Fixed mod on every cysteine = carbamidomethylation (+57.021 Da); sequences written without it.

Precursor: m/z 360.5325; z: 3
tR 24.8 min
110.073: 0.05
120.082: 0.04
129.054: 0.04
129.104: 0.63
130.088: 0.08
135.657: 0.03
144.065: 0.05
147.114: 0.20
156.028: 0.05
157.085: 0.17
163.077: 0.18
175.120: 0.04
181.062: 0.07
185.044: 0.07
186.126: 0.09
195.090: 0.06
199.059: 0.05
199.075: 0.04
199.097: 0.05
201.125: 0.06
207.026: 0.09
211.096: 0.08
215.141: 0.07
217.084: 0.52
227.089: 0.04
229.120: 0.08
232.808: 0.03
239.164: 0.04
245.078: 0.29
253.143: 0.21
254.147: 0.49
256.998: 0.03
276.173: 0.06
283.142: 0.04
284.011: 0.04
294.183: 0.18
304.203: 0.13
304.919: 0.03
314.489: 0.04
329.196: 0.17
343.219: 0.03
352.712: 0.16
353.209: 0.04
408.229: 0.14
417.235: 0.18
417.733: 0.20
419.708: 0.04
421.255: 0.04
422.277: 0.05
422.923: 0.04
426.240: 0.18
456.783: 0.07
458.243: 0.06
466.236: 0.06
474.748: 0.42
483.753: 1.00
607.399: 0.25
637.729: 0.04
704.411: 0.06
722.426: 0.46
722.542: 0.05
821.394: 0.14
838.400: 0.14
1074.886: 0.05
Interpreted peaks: 147.114 y1 +K, 294.183 y2 +F, 422.277 y3 +K, 607.399 y5 +GK, 304.203 y5++, 722.426 y6 +D, 426.240 y7++ +E, 483.753 y8++ +D, 229.120 b2 +ID, 129.104 y1-H2O, 130.088 y1-NH3, 276.173 y2-H2O, 704.411 y6-H2O, 352.712 y6-H2O++, 417.235 y7-H2O++, 474.748 y8-H2O++, 201.125 a2, 186.126 internal-GK, 217.084 internal-DE-CO, 245.078 internal-DE, 120.082 Imm-F
Plausible peptides: {"IDEDGKKFK": "confident, 99%"}
Modifications: none; Chemical formula: C48H78N12O16; Protein: Eukaryotic translation initiation factor 3 subunit G (EIF3G, O75821); Protein positions: 72-80; Observed mass: 1078.576 Da; Residues whose order the peaks leave open: G5-K6

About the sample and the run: Sample species: Homo sapiens. Proteins were digested with trypsin. Fragmentation method: HCD.